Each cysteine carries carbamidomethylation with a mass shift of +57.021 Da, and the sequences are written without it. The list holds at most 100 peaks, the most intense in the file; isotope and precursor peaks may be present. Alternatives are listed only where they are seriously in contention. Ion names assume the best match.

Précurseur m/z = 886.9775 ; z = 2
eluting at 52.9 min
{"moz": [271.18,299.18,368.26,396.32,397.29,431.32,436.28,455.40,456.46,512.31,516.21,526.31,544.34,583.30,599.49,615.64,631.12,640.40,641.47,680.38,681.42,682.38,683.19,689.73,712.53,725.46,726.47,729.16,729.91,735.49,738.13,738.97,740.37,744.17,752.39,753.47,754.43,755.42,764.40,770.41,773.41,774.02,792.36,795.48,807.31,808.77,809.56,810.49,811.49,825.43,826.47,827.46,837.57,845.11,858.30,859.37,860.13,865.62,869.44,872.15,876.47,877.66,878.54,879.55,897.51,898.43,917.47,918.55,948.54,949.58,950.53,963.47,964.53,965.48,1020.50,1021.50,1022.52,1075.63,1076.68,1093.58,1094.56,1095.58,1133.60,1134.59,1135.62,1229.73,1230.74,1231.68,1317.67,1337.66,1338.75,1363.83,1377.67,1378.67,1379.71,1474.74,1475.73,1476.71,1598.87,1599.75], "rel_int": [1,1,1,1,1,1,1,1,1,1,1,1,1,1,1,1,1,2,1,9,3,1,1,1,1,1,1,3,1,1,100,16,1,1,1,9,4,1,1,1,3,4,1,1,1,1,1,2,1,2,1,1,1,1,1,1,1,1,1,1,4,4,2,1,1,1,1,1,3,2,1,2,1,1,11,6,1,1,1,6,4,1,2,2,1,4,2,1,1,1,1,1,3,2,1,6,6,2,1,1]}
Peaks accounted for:
680.38 → y6
681.42 → y6 iso1
738.13 → y14++
753.47 → b8
754.43 → b8 iso1
773.41 → y15++
876.47 → y8
963.47 → y9
964.53 → y9 iso1
1020.50 → y10
1021.50 → y10 iso1
1093.58 → b12
1094.56 → b12 iso1
1133.60 → y11
1134.59 → y11 iso1
1377.67 → y13
1378.67 → y13 iso1
1474.74 → y14
1475.73 → y14 iso1
Candidate: GVAAPPFLGSPVPFGGFR
Confidence: 0.90
Molecular formula: C86H125N21O20
Monoisotopic mass: 1771.9410 Da
Precursor mass error: -0.3 ppm
Explained intensity: 70%
Backbone bonds with an ion: 8 of 17
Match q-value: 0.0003
Cleavage: one end was not made by the enzyme

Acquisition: Sample conditions: run type: standard; material: synthetic tryptic peptide pool. For these measurements the instrument was Orbitrap Fusion ETD and fragmentation was done by CID. Expect fragment mass errors of up to 0.5 m/z. These are synthetic peptides, not a digest.